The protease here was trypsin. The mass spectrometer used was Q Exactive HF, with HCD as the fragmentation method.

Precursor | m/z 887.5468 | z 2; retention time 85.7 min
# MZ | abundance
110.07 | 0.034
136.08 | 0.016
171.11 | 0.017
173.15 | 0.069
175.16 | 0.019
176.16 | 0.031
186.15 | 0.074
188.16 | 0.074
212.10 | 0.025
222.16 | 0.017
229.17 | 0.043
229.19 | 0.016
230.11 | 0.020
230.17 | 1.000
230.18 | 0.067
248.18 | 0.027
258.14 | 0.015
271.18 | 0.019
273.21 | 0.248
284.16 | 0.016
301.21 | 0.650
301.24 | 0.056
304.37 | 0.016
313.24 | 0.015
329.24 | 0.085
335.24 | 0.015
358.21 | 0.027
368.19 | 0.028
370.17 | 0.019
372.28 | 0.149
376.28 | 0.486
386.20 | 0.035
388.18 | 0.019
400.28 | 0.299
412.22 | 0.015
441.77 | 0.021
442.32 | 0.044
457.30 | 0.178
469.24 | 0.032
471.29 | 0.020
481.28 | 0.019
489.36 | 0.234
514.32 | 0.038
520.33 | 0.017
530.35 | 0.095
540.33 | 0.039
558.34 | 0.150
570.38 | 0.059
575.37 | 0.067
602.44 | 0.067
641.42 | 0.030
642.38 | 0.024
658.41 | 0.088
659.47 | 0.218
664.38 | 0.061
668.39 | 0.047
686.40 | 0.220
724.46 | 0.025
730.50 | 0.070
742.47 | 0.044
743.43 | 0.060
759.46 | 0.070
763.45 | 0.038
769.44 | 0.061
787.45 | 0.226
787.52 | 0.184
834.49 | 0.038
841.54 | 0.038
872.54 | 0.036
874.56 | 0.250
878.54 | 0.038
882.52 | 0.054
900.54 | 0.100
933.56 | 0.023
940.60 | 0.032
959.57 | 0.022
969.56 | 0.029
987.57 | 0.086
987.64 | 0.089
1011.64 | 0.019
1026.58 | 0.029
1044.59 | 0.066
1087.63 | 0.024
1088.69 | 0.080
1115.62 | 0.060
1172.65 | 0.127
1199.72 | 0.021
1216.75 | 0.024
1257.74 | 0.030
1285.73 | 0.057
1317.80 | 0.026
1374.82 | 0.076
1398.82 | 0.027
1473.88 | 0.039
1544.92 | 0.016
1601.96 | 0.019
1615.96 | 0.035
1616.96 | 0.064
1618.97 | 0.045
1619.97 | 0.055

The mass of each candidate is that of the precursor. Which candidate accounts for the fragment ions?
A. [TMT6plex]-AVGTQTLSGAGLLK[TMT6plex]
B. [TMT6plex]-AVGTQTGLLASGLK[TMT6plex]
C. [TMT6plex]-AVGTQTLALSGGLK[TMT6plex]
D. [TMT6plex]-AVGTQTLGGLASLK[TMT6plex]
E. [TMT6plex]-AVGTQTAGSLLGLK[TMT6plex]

Answer A: [TMT6plex]-AVGTQTLSGAGLLK[TMT6plex].

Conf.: 99%
Peak labels: whole tag at 230.17 | b1 at 301.21 | y1 at 376.28 | b2 at 400.28 | y7 at 874.56 | a1 at 273.21 | y2 at 489.36 | b6 at 787.45 | b5 at 686.40 | y4 at 659.47 | y6 at 787.52 | b3 at 457.30 | b4 at 558.34 | a2 at 372.28 | b11 at 1172.65 | b7 at 900.54 | a4 at 530.35 | y8 at 987.64 | a5 at 658.41 | b8 at 987.57 | y9 at 1088.69 | y12 at 1374.82 | y5 at 730.50 | a6 at 759.46 | y3 at 602.44 | b9 at 1044.59 | b6-H2O at 769.44 | b10 at 1115.62 | b12 at 1285.73 | b7-H2O at 882.52 | b5-H2O at 668.39 | b4-H2O at 540.33 | y13 at 1473.88 | parent-H2O(2+) at 878.54 | a7 at 872.54 | internal VGTQ at 386.20 | a12 at 1257.74 | b8-H2O at 969.56 | b9-H2O at 1026.58 | b13 at 1398.82 | y11 at 1317.80 | internal TQ-H2O at 212.10 | y10 at 1216.75 | a10 at 1087.63 | a8 at 959.57 | y10-NH3 at 1199.72 | internal TQ at 230.11 | internal GTQT at 388.18 | internal GL at 171.11 | internal VGT at 258.14
Probably co-isolated: [TMT6plex]-VLQATVVAVGSGSK[TMT6plex] [z=2] - b2 at 442.32 | y3 at 520.33 | b3 at 570.38 | b4 at 641.42 | y5 at 664.38 | b5 at 742.47 | y6 at 763.45 | y7 at 834.49 | b6 at 841.54 | y8 at 933.56 | b7 at 940.60 | b8 at 1011.64